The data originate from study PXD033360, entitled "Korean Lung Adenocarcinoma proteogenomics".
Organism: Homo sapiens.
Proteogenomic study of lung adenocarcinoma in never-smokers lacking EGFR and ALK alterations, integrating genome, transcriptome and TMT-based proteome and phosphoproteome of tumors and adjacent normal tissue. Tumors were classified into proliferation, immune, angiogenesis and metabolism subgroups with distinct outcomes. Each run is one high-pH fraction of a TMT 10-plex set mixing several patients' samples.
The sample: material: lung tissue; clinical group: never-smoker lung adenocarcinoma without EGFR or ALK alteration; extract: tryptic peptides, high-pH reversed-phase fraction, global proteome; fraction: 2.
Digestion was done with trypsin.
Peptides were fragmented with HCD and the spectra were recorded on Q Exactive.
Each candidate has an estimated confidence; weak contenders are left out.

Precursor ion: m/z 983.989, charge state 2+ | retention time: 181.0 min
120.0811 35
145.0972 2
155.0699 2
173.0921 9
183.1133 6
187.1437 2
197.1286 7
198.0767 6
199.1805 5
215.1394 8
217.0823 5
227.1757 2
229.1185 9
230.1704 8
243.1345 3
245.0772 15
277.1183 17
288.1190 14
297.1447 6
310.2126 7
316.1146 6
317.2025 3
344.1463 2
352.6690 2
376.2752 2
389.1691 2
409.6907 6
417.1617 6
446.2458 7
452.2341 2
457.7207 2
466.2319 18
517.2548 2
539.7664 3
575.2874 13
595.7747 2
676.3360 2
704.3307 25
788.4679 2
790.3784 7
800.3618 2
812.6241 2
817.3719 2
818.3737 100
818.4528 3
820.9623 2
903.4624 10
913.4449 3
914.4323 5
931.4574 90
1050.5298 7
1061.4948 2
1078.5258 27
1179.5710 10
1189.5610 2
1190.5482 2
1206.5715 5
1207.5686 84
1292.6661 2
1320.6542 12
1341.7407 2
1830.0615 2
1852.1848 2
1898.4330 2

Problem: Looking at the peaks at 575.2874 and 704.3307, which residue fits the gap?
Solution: Gap of 129.0433 observed, consistent with residue mass 129.0426 for glutamate (E).

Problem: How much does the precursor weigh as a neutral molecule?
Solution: With 1.00728 as the proton mass, (m/z − 1.00728) × 2 = 1965.963 Da.

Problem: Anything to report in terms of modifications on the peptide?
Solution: Yes, report a TMT 6/10/11-plex tag on the N-terminus.

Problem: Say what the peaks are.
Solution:
ion	m/z
imm F	120.0811
internal TA-CO	145.0972
internal TA	173.0921
internal IT-CO	187.1437
internal IT-H2O	197.1286
internal II-CO	199.1805
internal IT	215.1394
internal DE-CO	217.0823
internal II	227.1757
y2-H2O	229.1185
intact tag	230.1704
internal EI	243.1345
internal DE	245.0772
internal FE	277.1183
internal TAD	288.1190
internal ADE	316.1146
b1	317.2025
y3-H2O	344.1463
internal TADE	417.1617
b2	446.2458
b3	575.2874
a4	676.3360
b4	704.3307
a5	790.3784
b5-H2O	800.3618
b5	818.3737
a6	903.4624
b6-H2O	913.4449
b6-NH3	914.4323
b6	931.4574
a7	1050.5298
b7-NH3	1061.4948
b7	1078.5258
a8	1179.5710
b8-H2O	1189.5610
b8-NH3	1190.5482
b8	1207.5686
a9	1292.6661
b9	1320.6542

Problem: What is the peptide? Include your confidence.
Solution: [+229.1629]-SEEENLFEIITADEV 0.99

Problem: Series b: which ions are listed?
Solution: b1, b2, b3, b4, b5, b6, b7, b8 and b9.

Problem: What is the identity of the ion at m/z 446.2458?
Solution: m/z 446.2458 is assigned as b2, that is, the first 2 residues (SE), charge 1+.

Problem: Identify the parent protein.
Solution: Pleckstrin (PLEK, P08567), residues 309 to 323.

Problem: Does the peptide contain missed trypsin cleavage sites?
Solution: None.